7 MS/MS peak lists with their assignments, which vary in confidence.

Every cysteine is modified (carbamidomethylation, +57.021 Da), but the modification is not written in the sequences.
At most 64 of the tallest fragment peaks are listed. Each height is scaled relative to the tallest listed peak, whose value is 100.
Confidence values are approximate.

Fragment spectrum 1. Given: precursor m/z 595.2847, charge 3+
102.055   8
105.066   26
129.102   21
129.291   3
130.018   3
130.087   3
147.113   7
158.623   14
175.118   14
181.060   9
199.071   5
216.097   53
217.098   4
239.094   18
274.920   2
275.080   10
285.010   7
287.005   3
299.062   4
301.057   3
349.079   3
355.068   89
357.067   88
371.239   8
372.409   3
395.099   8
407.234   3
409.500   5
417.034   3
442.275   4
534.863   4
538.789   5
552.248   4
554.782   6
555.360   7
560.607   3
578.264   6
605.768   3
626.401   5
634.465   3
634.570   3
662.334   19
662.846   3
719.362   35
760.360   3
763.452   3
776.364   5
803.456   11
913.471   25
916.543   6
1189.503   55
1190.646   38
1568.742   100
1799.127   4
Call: SQMNSQTEDHALAPVR
Match confidence: very strong, 99%
Theoretical neutral mass: 1782.8319 Da
Cleavages seen: 9 of 15
Stretches of unproven order: S1-Q2, S5-D9, P14-V15
Fragment matches: 102.055 = immonium E | 175.118 = y_1 | 199.071 = b_2-NH3 | 216.097 = b_2 | 371.239 = y_3 | 442.275 = y_4 | 555.360 = y_5 | 626.401 = y_6 | 662.334 = y_12++ | 719.362 = y_13++ | 763.452 = y_7 | 776.364 = y_14-NH3++ | 1568.742 = y_14

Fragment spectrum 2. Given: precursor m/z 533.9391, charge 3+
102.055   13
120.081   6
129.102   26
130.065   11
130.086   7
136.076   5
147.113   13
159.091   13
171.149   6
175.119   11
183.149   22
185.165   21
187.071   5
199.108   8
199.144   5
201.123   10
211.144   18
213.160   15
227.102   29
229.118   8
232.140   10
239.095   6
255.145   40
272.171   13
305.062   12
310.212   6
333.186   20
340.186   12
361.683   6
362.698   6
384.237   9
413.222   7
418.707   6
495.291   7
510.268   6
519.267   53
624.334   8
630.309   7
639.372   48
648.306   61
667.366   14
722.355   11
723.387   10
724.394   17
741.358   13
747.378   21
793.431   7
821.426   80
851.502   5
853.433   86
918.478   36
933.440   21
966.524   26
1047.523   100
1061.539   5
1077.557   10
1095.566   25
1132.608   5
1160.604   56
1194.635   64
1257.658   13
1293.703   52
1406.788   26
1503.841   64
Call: IRNPWGEVEWTGR
Match confidence: very strong, 99%
Theoretical neutral mass: 1598.7954 Da
Cleavages seen: 9 of 12
Stretches of unproven order: I1-N3, P4-W5
Fragment matches: 102.055 = immonium E | 159.091 = immonium W | 175.119 = y_1 | 232.140 = y_2 | 333.186 = y_3 | 362.698 = b_6++ | 384.237 = b_3 | 418.707 = b_7-NH3++ | 519.267 = y_4 | 639.372 = a_5 | 648.306 = y_5 | 667.366 = b_5 | 724.394 = b_6 | 747.378 = y_6 | 853.433 = b_7 | 933.440 = y_8

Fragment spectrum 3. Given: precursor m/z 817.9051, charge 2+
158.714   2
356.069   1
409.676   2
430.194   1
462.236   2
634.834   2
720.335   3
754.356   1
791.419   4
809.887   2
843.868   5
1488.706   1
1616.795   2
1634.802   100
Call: KEGDKSQSAEIWEK
Match confidence: weak, 60%
Fragment matches: 430.194 = b_4 | 462.236 = y_3 | 1488.706 = b_13 | 1634.802 = prec

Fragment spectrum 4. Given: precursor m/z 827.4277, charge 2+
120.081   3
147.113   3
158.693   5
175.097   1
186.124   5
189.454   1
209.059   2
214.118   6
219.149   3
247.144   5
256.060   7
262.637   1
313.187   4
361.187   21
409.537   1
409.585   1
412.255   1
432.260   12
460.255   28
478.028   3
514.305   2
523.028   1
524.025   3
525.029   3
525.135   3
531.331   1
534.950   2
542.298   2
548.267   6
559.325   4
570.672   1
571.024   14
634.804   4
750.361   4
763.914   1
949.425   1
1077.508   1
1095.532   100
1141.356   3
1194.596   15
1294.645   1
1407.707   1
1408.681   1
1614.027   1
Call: NVVFVLDSSASMVGTK
Match confidence: strong, 90%
Theoretical neutral mass: 1652.8444 Da
Cleavages seen: 5 of 15
Stretches of unproven order: N1-V2, L6-T15
Fragment matches: 120.081 = immonium F | 147.113 = y_1 | 186.124 = a_2 | 214.118 = b_2 | 219.149 = internal VF-CO | 247.144 = internal VF | 313.187 = b_3 | 432.260 = a_4 | 460.255 = b_4 | 531.331 = a_5 | 542.298 = b_5-NH3 | 548.267 = y_11++ | 559.325 = b_5 | 1095.532 = y_11 | 1194.596 = y_12

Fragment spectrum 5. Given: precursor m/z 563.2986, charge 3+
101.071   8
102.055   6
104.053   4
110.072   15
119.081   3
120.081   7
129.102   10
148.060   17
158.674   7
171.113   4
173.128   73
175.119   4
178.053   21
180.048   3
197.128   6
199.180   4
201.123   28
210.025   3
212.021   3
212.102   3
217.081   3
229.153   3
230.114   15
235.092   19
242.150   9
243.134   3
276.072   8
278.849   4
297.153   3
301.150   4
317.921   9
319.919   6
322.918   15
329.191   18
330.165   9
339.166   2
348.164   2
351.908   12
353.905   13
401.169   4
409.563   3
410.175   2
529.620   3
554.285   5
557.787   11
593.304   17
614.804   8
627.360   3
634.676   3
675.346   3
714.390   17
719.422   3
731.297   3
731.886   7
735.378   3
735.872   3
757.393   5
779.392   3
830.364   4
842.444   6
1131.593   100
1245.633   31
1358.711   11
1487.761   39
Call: SLELNPNNSTAMLRK
Match confidence: strong, 90%
Theoretical neutral mass: 1686.8723 Da
Cleavages seen: 5 of 14
Stretches of unproven order: S1-L2, P6-S9, T10-K15
Fragment matches: 102.055 = immonium E | 104.053 = immonium M | 129.102 = y_1-H2O | 173.128 = a_2 | 201.123 = b_2 | 212.102 = internal NP | 243.134 = internal LE | 330.165 = b_3 | 557.787 = y_10-NH3++ | 614.804 = y_11-NH3++ | 719.422 = y_6 | 735.378 = y_13-H2O++ | 735.872 = y_13-NH3++ | 1131.593 = y_10 | 1245.633 = y_11 | 1358.711 = y_12 | 1487.761 = y_13

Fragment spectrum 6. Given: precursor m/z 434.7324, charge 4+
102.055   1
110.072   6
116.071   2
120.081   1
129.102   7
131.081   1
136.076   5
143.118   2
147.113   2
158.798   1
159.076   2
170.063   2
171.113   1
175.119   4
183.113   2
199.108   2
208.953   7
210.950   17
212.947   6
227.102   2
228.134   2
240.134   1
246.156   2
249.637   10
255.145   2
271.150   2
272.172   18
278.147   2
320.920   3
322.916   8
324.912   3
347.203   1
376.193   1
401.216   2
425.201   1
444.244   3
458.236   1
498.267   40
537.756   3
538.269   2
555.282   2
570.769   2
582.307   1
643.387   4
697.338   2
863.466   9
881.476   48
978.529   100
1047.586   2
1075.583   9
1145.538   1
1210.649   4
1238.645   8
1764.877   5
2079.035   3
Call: RKPMRPDPPYPEPR
Match confidence: very strong, 99%
Theoretical neutral mass: 1734.8988 Da
Cleavages seen: 7 of 13
Stretches of unproven order: R1-D7
Fragment matches: 102.055 = immonium E | 136.076 = immonium Y | 175.119 = y_1 | 199.108 = internal PE-CO | 227.102 = internal PE | 249.637 = y_4++ | 255.145 = y_2-NH3 | 272.172 = y_2 | 401.216 = y_3 | 498.267 = y_4 | 863.466 = b_7-H2O | 881.476 = b_7 | 978.529 = b_8 | 1047.586 = a_9 | 1075.583 = b_9 | 1210.649 = a_10 | 1238.645 = b_10

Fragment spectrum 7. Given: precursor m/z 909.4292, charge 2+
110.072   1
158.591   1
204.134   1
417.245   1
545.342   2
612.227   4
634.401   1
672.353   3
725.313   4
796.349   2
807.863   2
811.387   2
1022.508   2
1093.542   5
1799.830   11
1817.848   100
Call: (+42.01)-SETDHIASTSSDKNVGK
Match confidence: strong, 90%
Theoretical neutral mass: 1816.8439 Da
Cleavages seen: 7 of 16
Stretches of unproven order: S1-D4, S8-D12, N14-V15, G16-K17
Fragment matches: 110.072 = immonium H | 204.134 = y_2 | 417.245 = y_4 | 545.342 = y_5 | 612.227 = b_5 | 672.353 = y_13++ | 725.313 = b_6 | 796.349 = b_7 | 807.863 = b_15++ | 1022.508 = y_10 | 1093.542 = y_11 | 1817.848 = prec

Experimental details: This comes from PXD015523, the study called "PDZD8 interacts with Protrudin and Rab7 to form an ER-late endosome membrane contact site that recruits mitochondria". organism=Homo sapiens. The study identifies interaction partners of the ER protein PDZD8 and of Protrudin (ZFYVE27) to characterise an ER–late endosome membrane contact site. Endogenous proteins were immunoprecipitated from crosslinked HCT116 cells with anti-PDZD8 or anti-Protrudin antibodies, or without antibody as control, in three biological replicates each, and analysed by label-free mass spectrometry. DSP-crosslinked HCT116 lysates; antibody pull-down on protein G magnetic beads, on-column trypsin digestion, C18 StageTips; 50 cm PepMap column, 140 min gradient, Q Exactive Plus, data-dependent top-10 HCD; MaxQuant/Andromeda peak lists. Proteins were cut into peptides with trypsin. Recorded on Q Exactive Plus. Where isotope peaks gave a fragment's charge, it was converted to its singly charged m/z.